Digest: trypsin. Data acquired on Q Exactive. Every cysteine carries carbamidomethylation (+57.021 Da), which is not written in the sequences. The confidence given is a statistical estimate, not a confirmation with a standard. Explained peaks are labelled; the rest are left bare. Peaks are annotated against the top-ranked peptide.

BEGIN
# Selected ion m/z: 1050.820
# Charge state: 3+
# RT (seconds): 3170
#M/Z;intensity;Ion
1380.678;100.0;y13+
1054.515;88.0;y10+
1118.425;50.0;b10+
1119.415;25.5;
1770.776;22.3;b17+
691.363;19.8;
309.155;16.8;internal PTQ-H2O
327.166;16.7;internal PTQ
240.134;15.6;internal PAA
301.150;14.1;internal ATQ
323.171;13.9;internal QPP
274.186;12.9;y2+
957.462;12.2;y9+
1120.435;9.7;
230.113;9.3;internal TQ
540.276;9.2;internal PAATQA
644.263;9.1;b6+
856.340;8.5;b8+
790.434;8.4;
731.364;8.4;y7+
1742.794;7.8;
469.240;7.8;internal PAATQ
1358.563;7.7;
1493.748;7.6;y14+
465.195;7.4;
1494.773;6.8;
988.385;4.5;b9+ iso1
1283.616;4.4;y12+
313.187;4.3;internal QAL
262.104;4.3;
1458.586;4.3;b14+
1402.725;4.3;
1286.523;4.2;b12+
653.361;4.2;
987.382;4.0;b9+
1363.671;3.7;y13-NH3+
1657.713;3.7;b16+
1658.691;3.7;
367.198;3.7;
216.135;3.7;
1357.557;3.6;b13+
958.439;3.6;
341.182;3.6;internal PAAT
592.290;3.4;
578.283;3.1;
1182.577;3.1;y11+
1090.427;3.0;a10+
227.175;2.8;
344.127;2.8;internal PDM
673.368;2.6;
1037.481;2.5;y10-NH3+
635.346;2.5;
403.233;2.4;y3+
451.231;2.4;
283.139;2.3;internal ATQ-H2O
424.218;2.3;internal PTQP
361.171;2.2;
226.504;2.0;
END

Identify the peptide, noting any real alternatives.
AGDRDEPDMMPAATQALPTQPPEGAAEEVR, very high

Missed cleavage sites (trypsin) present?
n = 1; after R4.